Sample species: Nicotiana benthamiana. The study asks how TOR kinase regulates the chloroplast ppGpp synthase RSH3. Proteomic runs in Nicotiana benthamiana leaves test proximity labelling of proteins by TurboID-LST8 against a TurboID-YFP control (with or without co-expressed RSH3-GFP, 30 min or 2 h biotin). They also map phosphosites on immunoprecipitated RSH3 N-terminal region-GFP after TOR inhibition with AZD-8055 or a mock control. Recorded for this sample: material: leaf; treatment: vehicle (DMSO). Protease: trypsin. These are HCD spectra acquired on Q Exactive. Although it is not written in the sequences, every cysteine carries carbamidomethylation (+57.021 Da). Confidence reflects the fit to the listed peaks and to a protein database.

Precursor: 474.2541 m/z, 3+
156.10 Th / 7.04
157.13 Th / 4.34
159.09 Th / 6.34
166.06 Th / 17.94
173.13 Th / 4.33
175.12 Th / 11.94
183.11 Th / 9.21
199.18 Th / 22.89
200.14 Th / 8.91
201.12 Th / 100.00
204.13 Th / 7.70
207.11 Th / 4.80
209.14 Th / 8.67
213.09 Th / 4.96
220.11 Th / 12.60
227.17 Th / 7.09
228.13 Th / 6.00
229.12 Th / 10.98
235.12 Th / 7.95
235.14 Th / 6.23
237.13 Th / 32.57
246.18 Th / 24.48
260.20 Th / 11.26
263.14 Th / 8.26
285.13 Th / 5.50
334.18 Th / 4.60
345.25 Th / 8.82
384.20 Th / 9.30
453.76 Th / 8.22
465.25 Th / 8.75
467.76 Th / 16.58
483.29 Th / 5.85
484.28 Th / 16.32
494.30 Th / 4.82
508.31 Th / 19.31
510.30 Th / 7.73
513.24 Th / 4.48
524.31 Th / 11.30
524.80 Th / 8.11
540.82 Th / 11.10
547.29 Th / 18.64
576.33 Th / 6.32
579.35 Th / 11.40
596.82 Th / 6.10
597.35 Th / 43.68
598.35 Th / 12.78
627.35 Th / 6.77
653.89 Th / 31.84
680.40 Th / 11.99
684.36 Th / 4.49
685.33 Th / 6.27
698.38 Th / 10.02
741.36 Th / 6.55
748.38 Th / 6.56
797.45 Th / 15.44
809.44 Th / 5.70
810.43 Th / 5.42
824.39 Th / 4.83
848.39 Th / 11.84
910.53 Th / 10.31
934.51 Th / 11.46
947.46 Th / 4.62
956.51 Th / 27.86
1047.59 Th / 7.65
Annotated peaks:
  246.18 y2
  345.25 y3
  173.13 y3(2+)
  508.31 y4
  579.35 y5
  680.40 y6
  809.44 y7
  956.51 y8
  547.29 y9(2+)
  596.82 y10(2+)
  229.12 b2
  465.25 b4
  741.36 b6
  824.39 b7-18
  201.12 a2
  334.18 internal AYV
  384.20 internal VHF
  513.24 internal VHFE
Plausible peptides: {"DLVHFETAYVVK": 0.99}
Precursor mass error: +0.5 ppm
Matched intensity: 37%
Bond coverage: 9 of 11
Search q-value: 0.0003
Measured neutral mass: 1419.740 Da
Order taken from the database: D1-L2, V11-K12